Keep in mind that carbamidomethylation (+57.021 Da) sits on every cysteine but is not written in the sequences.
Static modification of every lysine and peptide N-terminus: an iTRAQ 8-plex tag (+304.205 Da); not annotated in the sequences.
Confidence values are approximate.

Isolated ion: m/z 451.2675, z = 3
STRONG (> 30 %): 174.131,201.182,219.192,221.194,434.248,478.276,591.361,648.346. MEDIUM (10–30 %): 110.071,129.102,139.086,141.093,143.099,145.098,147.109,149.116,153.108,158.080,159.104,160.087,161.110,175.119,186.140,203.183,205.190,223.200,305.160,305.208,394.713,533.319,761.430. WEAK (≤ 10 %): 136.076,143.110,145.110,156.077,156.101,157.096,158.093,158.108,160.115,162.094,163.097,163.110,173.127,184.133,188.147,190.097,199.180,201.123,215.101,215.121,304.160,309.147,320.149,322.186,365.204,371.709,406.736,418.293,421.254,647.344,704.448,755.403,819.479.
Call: EVDIIGVFR (fair, 70%); EVDILGVFR (speculative, 30%)
Neutral mass: 1350.781 Da
Peak annotations (top candidate): y1 at 175.119, y2 at 322.186, y3 at 421.254, y4 at 478.276, y5 at 591.361, y6 at 704.448, y7 at 819.479, b1 at 434.248, b2 at 533.319, b3 at 648.346, b4 at 761.430, y1-NH3 at 158.093, y2-NH3 at 305.160

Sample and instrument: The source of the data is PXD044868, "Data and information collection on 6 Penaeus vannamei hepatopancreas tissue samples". organism=Penaeus vannamei. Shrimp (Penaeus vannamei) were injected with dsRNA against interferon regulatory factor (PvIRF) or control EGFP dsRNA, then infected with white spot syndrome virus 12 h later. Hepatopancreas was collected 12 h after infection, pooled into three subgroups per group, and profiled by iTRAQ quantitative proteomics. The sample: material: hepatopancreas; treatment: white spot syndrome virus infection; time: 12 h post infection. Peptides were generated by digestion with trypsin. The instrument used was Q Exactive HF.